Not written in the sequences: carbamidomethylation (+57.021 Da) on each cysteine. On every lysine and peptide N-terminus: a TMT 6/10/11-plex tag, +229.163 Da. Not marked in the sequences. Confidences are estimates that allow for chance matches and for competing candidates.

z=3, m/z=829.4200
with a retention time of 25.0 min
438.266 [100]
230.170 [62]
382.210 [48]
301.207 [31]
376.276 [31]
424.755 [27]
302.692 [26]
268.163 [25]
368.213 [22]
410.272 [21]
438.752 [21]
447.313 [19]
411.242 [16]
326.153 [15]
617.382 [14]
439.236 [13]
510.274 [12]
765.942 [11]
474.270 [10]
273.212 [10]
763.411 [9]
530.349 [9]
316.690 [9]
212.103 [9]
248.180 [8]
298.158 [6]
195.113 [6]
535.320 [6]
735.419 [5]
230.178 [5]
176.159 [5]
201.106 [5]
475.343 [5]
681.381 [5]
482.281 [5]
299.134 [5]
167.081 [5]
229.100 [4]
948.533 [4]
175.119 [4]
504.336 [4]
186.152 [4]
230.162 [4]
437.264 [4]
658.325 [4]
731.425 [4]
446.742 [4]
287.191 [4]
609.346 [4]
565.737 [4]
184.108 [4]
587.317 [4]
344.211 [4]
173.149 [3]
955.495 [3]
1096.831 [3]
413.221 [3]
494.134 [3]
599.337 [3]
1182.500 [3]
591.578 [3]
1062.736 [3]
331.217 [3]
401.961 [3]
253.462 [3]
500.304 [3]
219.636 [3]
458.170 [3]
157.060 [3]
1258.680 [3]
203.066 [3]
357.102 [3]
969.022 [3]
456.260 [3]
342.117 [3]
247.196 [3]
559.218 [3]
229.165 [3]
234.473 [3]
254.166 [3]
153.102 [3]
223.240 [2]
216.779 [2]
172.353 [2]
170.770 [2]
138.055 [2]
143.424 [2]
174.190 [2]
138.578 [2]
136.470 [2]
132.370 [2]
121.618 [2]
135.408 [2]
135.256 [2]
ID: AHPPMIAVGSDDSSPNSM(ox)AK
Probability correct: 0.99
Mods: oxidation on M18 | Formula: C99[13C]8H174N26[15N]2O35S2 | Theoretical neutral mass: 2485.2347 Da | Precursor error: +1.4 ppm | Backbone bonds with an ion: 11 of 19 | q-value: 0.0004 | Residues whose order the peaks leave open: V8-S14, P15-N16, S17-M18
Labelled peaks:
438.266 b2
230.170 cleaved tag
382.210 b5^2+
301.207 b1
376.276 y1
268.163 b3^2+
410.272 a2
438.752 b6^2+
447.313 y2
326.153 int(PPM)
617.382 y4-CH4SO
439.236 int(PPMI)
510.274 int(PPMIA)
474.270 b7^2+
273.212 a1
763.411 b5
530.349 y3-CH4SO
316.690 b4^2+
212.103 int(PN)
195.113 int(PP)
535.320 b3
735.419 a5
201.106 int(PM-CO)
681.381 y4
299.134 int(SPN)
229.100 int(PM)
731.425 y5-CH4SO
446.742 y6^2+
609.346 int(PPMIAV)
184.108 int(PN-CO)
413.221 int(PMIA)
219.636 b2^2+
203.066 int(SD)

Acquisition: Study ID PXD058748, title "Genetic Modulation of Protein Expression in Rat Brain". The sample was obtained from Rattus norvegicus. Sample details: material: whole brain. Digested with trypsin. Which instrument and fragmentation? Orbitrap Fusion and HCD.